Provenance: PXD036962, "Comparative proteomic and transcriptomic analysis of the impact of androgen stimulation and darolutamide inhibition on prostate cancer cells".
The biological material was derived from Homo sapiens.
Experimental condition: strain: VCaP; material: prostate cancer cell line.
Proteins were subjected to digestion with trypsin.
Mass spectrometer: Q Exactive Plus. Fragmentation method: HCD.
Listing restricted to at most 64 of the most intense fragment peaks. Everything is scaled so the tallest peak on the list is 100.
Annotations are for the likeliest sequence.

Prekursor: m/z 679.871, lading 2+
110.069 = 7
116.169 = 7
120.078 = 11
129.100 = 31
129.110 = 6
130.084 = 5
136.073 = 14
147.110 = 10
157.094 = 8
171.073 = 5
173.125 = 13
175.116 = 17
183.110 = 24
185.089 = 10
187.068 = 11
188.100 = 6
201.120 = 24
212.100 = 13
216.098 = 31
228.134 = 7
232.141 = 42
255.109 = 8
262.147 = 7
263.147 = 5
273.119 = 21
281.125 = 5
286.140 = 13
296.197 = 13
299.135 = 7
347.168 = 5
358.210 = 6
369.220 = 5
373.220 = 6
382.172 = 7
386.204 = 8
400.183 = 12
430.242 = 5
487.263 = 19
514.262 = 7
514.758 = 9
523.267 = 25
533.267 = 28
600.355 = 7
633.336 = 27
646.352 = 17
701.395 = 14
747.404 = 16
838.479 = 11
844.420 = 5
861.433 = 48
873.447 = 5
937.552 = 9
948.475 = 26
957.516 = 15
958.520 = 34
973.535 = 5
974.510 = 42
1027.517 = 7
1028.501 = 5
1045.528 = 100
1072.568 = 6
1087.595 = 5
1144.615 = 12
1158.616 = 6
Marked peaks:
173.125	a2+
175.116	y1+
183.110	b2-H2O+
201.120	b2+
216.098	int. NT
232.141	y2+
281.125	int. PSN-H2O
296.197	b3-H2O+
299.135	int. PSN
347.168	y3+
400.183	int. PSNT
514.262	y10-H2O++
514.758	y10-NH3++
523.267	y10++
533.267	y5+
646.352	y6+
747.404	y7+
844.420	y8-NH3+
861.433	y8+
948.475	y9+
1027.517	y10-H2O+
1028.501	y10-NH3+
1045.528	y10+
1158.616	y11+
Plausible peptides:
1. VTIPSNTISVN[Deamidated]GR (confident)
Mods: deamidation on N11
Monoisotopic mass: 1357.7201 Da
Explained intensity: 52%
Bonds covered: 10 of 12
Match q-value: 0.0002
From protein: Cordon-bleu protein-like 1 (COBLL1, Q53SF7)
Species: Homo sapiens
Order not fixed by the main ion series: V1-T2, S9-V10